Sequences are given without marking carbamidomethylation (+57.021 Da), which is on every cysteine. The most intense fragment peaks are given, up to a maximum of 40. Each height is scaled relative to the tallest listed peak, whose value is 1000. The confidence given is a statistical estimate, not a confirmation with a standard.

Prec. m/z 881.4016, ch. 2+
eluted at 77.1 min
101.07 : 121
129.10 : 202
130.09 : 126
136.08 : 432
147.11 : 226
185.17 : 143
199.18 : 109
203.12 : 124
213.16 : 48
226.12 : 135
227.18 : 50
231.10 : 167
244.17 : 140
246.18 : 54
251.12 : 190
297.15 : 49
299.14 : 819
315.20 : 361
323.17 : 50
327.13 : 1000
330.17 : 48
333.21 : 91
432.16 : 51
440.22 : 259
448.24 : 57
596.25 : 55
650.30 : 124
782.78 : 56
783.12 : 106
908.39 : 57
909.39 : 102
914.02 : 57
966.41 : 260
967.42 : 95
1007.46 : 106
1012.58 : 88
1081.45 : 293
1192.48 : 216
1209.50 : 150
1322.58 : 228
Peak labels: 101.07 (imm(Q)), 129.10 (y1-18), 130.09 (y1-17), 136.08 (imm(Y)), 147.11 (y1), 199.18 (int(LI-28)), 227.18 (int(LI)), 246.18 (y2), 299.14 (a2), 315.20 (y3-18), 327.13 (b2), 333.21 (y3), 432.16 (int(DGCV)), 440.22 (b3), 448.24 (y4), 596.25 (y11-18^2+), 650.30 (y6), 909.39 (y8), 966.41 (y9), 1081.45 (y10), 1192.48 (y11-17), 1209.50 (y11), 1322.58 (y12)
ID: YYLIQDGCVSDDSVK, secure
Modifications: only the fixed ones
Formula: C76H116N18O28S
Matched intensity: 76%
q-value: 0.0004
Protein: Oncoprotein-induced transcript 3 protein (Oit3, Q8R4V5)
Protein's organism: Mus musculus
Precursor neutral mass: 1760.789 Da

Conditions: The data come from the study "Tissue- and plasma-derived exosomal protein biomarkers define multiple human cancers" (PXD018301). Organisms in this study: Homo sapiens and Mus musculus. Experimental condition: material: exosomes from cell culture supernatant; extract: sequential ultracentrifugation, tryptic digest. Digestion: trypsin. Ion dissociation was performed by HCD.